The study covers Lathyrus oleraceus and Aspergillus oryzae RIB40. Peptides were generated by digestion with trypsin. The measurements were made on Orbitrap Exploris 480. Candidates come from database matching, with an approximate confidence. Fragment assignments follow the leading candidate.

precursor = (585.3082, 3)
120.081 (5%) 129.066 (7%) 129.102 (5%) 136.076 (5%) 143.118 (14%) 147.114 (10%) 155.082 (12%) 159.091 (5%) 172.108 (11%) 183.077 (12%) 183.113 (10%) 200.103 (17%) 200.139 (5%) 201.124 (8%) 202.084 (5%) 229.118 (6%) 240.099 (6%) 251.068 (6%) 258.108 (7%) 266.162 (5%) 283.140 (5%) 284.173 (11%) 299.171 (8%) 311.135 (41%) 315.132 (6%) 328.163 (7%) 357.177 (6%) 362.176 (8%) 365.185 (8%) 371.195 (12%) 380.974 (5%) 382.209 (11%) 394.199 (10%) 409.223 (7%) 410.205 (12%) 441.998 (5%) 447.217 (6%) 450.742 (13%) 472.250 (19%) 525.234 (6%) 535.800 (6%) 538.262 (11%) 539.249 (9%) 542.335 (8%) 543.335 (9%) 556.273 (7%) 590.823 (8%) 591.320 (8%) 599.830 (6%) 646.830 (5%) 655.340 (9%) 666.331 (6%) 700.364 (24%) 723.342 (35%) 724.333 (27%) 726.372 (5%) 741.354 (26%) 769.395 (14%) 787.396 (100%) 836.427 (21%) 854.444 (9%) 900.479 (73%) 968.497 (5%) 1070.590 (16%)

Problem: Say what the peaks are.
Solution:
147.114,y1 +K
284.173,y2 +H
472.250,y4 +TS
700.364,y6 +DI
787.396,y7 +S
394.199,y7(2+)
900.479,y8 +I
450.742,y8(2+)
1070.590,y10 +GI
535.800,y10(2+)
599.830,y11(2+) +Q
200.103,b2 +QA
328.163,b3 +Q
556.273,b5 +VE
741.354,b7 +QG
854.444,b8 +I
129.102,y1-H2O
266.162,y2-H2O
769.395,y7-H2O
590.823,y11-H2O(2+)
591.320,y11-NH3(2+)
655.340,y12-H2O(2+)
183.077,b2-NH3
311.135,b3-NH3
409.223,b4-H2O
410.205,b4-NH3
538.262,b5-H2O
539.249,b5-NH3
666.331,b6-H2O
723.342,b7-H2O
724.333,b7-NH3
836.427,b8-H2O
172.108,a2
183.113,int(IS-H2O)
201.124,int(IS)
229.118,int(VE)
240.099,int(EQ-H2O)
258.108,int(EQ)
299.171,int(AQV)
315.132,int(EQG)
357.177,int(QVE)

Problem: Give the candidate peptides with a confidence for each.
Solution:
1. QAQVEQGIISDITSHK (confident, 99%)

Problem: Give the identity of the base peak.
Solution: The m/z 787.396 peak is y7, meaning the last 7 residues (SDITSHK), charge 1+.

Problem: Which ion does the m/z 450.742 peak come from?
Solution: Ion y8(2+) is the peak at m/z 450.742: the last 8 residues (ISDITSHK), charge 2+.

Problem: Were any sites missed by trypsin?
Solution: No.

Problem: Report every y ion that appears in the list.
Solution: y1, y2, y4, y6, y7, y8, y10 and y11.